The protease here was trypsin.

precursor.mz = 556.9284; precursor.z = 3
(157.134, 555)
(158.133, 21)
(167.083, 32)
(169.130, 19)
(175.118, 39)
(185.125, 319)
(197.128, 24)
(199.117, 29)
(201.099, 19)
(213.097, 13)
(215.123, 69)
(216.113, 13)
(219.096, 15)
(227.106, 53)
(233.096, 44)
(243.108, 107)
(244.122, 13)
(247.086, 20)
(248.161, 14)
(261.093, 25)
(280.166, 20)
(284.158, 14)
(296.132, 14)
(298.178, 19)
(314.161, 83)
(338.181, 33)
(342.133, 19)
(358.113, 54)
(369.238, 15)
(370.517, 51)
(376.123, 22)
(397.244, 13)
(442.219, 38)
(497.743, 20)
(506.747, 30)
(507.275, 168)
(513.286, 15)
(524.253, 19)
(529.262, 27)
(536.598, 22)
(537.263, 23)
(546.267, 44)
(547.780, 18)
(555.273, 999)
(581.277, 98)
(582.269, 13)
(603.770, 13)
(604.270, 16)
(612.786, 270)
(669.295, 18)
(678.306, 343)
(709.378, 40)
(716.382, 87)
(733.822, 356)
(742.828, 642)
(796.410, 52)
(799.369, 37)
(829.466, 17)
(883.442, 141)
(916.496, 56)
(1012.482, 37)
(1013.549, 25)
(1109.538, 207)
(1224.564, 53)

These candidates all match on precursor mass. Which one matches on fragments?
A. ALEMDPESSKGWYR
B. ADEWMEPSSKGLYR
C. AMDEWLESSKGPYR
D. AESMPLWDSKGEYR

A. Matched b and y ions per candidate: 17 for A, 3 for B, 3 for C and 4 for D.

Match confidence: 99%
Peaks accounted for: a2 at 157.13 | y1 at 175.12 | b2 at 185.13 | y2 at 338.18 | y7(2+) at 442.22 | y8-H2O(2+) at 497.74 | y8(2+) at 506.75 | PESSK internal at 529.26 | y9-H2O(2+) at 546.27 | y9(2+) at 555.27 | y4 at 581.28 | y10-NH3(2+) at 604.27 | y10(2+) at 612.79 | y11-H2O(2+) at 669.30 | y11(2+) at 678.31 | y5 at 709.38 | y12-H2O(2+) at 733.82 | y12(2+) at 742.83 | y6 at 796.41 | y13(2+) at 799.37 | y7 at 883.44 | y8 at 1012.48 | y9 at 1109.54 | y10 at 1224.56